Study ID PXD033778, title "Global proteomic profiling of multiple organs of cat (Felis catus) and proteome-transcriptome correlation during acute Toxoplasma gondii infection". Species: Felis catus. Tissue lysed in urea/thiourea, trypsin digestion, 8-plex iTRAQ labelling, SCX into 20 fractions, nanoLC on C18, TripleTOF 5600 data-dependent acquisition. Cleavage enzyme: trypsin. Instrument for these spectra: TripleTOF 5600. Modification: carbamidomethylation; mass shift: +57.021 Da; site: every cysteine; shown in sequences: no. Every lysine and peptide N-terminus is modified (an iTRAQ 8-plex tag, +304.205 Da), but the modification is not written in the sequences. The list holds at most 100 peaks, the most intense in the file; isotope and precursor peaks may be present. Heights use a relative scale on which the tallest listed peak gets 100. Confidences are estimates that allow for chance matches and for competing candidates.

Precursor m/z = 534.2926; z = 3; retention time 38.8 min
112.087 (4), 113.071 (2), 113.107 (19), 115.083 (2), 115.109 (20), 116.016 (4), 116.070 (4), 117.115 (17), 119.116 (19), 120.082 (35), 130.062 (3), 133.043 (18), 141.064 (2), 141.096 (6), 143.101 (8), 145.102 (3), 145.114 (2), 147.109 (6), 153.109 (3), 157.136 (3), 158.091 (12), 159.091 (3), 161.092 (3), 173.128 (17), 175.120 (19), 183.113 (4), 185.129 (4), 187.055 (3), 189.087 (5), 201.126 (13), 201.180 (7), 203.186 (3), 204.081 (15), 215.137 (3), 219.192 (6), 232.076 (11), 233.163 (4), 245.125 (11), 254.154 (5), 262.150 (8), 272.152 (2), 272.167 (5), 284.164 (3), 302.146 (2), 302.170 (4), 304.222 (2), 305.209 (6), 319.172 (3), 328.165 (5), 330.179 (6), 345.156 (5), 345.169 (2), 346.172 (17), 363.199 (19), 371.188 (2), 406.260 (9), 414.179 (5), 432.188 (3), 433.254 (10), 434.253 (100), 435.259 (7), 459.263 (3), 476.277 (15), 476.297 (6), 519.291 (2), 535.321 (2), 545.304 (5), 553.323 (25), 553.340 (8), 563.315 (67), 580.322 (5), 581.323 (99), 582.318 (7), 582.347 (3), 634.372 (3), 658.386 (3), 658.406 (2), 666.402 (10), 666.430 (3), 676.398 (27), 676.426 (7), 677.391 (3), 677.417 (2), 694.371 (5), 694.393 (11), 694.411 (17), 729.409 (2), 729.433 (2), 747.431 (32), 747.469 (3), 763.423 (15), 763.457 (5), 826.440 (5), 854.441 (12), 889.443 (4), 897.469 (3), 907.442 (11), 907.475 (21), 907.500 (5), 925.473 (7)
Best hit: EFICALSITSR (near certain, 99%)
PTMs: only the fixed ones
Molecular formula: C63[13C]7H117N18[15N]O21S
Monoisotopic mass: 1599.8597 Da
Error: -2.3 ppm
Cleavages seen: 10 of 10
Identified fragments: [(175.120, "y1 +R"), (262.150, "y2 +S"), (363.199, "y3 +T"), (476.277, "y4 +I"), (563.315, "y5 +S"), (676.398, "y6 +L"), (747.431, "y7 +A"), (907.475, "y8 +C"), (434.253, "b1 +E"), (581.323, "b2 +F"), (694.411, "b3 +I"), (854.441, "b4 +C"), (925.473, "b5 +A"), (158.091, "y1-NH3"), (245.125, "y2-NH3"), (346.172, "y3-NH3"), (459.263, "y4-NH3"), (545.304, "y5-H2O"), (658.386, "y6-H2O"), (729.433, "y7-H2O"), (889.443, "y8-H2O"), (406.260, "a1"), (553.323, "a2"), (666.402, "a3"), (826.440, "a4"), (161.092, "internal TS-CO"), (185.129, "internal AL"), (189.087, "internal TS"), (204.081, "internal CA-CO"), (215.137, "internal IT"), (232.076, "internal CA"), (302.170, "internal SIT"), (345.156, "internal ICA"), (432.188, "internal CALS"), (112.087, "imm. R-NH3"), (133.043, "imm. C(cam)"), (113.107, "tag reporter"), (115.109, "tag reporter"), (117.115, "tag reporter"), (119.116, "tag reporter"), (435.259, "b1 13C")]